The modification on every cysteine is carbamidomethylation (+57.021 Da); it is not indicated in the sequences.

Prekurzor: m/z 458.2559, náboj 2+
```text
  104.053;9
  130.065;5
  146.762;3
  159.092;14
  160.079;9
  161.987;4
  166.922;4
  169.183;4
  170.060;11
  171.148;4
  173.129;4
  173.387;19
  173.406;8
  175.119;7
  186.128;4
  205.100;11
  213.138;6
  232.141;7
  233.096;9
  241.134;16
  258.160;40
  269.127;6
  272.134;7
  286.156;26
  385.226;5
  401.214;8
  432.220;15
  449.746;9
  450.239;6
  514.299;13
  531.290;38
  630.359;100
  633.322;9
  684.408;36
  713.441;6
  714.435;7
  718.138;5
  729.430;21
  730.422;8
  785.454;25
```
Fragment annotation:
175.119 → y1 +R
232.141 → y2 +G
432.220 → y4 +AE
531.290 → y5 +V
630.359 → y6 +V
729.430 → y7 +V
286.156 → b2 +WV
385.226 → b3 +V
258.160 → a2
449.746 → parent-17^2
159.092 → immonium W
Proposed sequence: WVVVAEGR, probability 0.99
PTMs: none
Chemical formula: C42H66N12O11
Monoisotopic mass: 914.4974 Da
Cleavages seen: 6 of 7
Species: Ferrimicrobium acidiphilum
Precursor neutral mass: 914.497 Da
Residues whose order the peaks leave open: A5-E6

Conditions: Taxonomy: Ferrimicrobium acidiphilum DSM 19497. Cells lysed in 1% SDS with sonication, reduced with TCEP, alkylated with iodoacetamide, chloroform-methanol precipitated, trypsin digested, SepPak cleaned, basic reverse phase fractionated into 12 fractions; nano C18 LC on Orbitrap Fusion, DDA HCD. Sample details: run type: fraction series; strain: DSM 19497; material: cells; fraction: basic reverse phase fraction 09. The sample was digested using trypsin. How were the spectra acquired? On Orbitrap Fusion, using HCD.